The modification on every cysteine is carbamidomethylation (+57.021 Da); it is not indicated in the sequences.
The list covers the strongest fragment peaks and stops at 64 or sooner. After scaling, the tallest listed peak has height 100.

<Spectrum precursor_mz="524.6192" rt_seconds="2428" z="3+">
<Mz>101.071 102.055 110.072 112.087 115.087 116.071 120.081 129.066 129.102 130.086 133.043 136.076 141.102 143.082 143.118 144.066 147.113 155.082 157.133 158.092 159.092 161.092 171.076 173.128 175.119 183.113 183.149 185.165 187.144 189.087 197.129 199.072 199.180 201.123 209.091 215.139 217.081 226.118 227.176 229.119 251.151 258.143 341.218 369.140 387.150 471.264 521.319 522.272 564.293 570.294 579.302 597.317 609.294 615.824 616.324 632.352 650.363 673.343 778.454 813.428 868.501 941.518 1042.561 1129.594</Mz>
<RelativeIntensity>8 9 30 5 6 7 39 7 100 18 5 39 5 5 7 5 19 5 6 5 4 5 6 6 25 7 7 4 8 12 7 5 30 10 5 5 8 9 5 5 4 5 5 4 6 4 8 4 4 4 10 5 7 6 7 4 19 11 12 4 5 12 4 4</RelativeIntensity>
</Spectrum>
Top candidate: LLDTSTYKEAFRK
Chance of being right: 99%
Lower-ranked matches: none close
Mods: none; Molecular formula: C71H114N18O22; Mass error: +0.2 ppm; Share of listed intensity explained: 54%; Protein: Phosphomevalonate kinase (PMVK, Q15126); Stretches of unproven order: A10-R12
Fragment annotation: E immonium 102.055, R-NH3 immonium 112.087, F immonium 120.081, y(1)-H2O 129.102, y(1)-NH3 130.086, Y immonium 136.076, y(1) 147.113, a(2) 199.180, b(2) 227.176, y(7) 2+ 471.264, y(4) 521.319, y(10) 2+ 615.824, y(10) 2+ M+1 616.324, y(5)-H2O 632.352, y(5) 650.363, y(11) 2+ 673.343, y(6) 778.454, y(7) 941.518, y(8) 1042.561, y(9) 1129.594

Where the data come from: Organism of origin: Homo sapiens. Experimental condition: strain: ZR-75-1; material: cultured breast cancer cells; health: breast carcinoma cell line; method: label-free LC-MS/MS, Q Exactive. The digesting enzyme was trypsin. The experiment used HCD for fragmentation.